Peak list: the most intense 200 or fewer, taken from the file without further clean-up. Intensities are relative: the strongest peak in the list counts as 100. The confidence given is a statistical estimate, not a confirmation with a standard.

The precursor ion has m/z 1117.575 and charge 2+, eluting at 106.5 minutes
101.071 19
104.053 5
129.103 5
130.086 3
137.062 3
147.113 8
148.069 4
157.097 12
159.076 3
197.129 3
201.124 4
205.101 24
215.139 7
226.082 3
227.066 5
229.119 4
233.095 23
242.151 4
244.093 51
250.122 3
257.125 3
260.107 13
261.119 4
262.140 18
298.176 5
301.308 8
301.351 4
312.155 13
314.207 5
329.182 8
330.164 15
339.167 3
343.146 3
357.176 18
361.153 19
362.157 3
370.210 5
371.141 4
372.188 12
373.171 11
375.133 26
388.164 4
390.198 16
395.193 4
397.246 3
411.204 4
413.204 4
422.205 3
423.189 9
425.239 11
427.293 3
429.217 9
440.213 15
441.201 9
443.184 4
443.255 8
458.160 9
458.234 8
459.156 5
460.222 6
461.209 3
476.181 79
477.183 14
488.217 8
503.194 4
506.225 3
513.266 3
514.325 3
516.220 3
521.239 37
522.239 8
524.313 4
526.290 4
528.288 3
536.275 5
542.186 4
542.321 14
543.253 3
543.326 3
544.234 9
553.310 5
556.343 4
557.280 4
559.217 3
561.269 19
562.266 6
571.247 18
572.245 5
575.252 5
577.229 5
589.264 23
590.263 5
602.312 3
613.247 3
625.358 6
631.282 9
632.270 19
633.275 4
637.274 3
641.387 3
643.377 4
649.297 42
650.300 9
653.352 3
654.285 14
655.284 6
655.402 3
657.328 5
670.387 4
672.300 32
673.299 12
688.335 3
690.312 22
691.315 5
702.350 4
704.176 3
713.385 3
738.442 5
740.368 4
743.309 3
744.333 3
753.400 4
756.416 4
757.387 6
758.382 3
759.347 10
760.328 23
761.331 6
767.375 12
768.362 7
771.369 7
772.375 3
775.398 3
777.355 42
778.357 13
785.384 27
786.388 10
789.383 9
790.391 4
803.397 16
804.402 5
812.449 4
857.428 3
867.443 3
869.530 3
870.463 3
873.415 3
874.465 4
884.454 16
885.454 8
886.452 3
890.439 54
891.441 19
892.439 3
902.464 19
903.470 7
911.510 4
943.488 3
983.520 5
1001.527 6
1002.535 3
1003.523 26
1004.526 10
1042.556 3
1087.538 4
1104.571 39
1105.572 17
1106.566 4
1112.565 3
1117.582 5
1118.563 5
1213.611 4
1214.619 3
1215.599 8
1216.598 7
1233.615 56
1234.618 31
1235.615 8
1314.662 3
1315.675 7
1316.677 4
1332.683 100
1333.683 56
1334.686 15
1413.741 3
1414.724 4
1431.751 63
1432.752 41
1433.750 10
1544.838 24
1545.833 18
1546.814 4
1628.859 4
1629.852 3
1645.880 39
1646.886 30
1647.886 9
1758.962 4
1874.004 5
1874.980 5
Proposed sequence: TMQDITLVVETLLQQMQDK, almost certain
Share of listed intensity explained: 77%
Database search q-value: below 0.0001
Protein: Heat shock factor-binding protein 1 (Hsbp1, Q9CQZ1)
Position in protein: 8-26
Stretches of unproven order: T1-M2
Explained peaks: 147.113 = y1; 262.140 = y2; 390.198 = y3; 521.239 = y4; 649.297 = y5; 777.355 = y6; 890.439 = y7; 1003.523 = y8; 1104.571 = y9; 1233.615 = y10; 1332.683 = y11; 1431.751 = y12; 1544.838 = y13; 1645.880 = y14; 1758.962 = y15; 1874.004 = y16; 233.095 = b2; 361.153 = b3; 476.181 = b4; 589.264 = b5; 690.312 = b6; 803.397 = b7; 902.464 = b8; 1001.527 = b9; 129.103 = y1-H2O; 130.086 = y1-NH3; 372.188 = y3-H2O; 373.171 = y3-NH3; 631.282 = y5-H2O; 632.270 = y5-NH3; 759.347 = y6-H2O; 760.328 = y6-NH3; 873.415 = y7-NH3; 1087.538 = y9-NH3; 1215.599 = y10-H2O; 1314.662 = y11-H2O; 1413.741 = y12-H2O; 1414.724 = y12-NH3; 1628.859 = y14-NH3; 343.146 = b3-H2O; 459.156 = b4-NH3; 672.300 = b6-H2O; 785.384 = b7-H2O; 884.454 = b8-H2O; 983.520 = b9-H2O; 1112.565 = b10-H2O; 1213.611 = b11-H2O; 205.101 = a2; 561.269 = a5; 775.398 = a7; 874.465 = a8; 197.129 = int IT-H2O; 201.124 = int DI-CO; 215.139 = int IT; 229.119 = int DI; 242.151 = int LQ; 244.093 = int QD; 257.125 = int QQ; 260.107 = int MQ; 312.155 = int DIT-H2O; 314.207 = int TLV; 330.164 = int DIT; 357.176 = int QDI; 370.210 = int LQQ; 375.133 = int MQD; 388.164 = int QQM; 427.293 = int ITLV; 488.217 = int MQDI; 503.194 = int QMQD; 516.220 = int QQMQ; 101.071 = Imm-Q; 104.053 = Imm-M; 362.157 = b3 isotope; 477.183 = b4 isotope; 522.239 = y4 isotope; 590.263 = b5 isotope; 633.275 = y5-NH3 isotope; 650.300 = y5 isotope; 673.299 = b6-H2O isotope; 691.315 = b6 isotope; 761.331 = y6-NH3 isotope; 778.357 = y6 isotope; 786.388 = b7-H2O isotope; 804.402 = b7 isotope; 885.454 = b8-H2O isotope; 886.452 = b8-H2O 2nd isotope; 891.441 = y7 isotope; 892.439 = y7 2nd isotope; 903.470 = b8 isotope; 1002.535 = b9 isotope; 1004.526 = y8 isotope; 1105.572 = y9 isotope; 1106.566 = y9 2nd isotope; 1214.619 = b11-H2O isotope; 1216.598 = y10-H2O isotope; 1234.618 = y10 isotope; 1235.615 = y10 2nd isotope; 1333.683 = y11 isotope; 1334.686 = y11 2nd isotope; 1432.752 = y12 isotope; 1433.750 = y12 2nd isotope; 1545.833 = y13 isotope; 1629.852 = y14-NH3 isotope; 1646.886 = y14 isotope; 1647.886 = y14 2nd isotope

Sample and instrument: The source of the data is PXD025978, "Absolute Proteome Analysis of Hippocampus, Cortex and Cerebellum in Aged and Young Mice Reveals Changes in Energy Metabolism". The sample analysed here came from Mus musculus. The sample: strain: C57BL/10J; extract: SDS lysate, MED FASP LysC and trypsin digest. The proteins had been digested by trypsin. The spectra come from Q Exactive HF, and fragmentation was by HCD.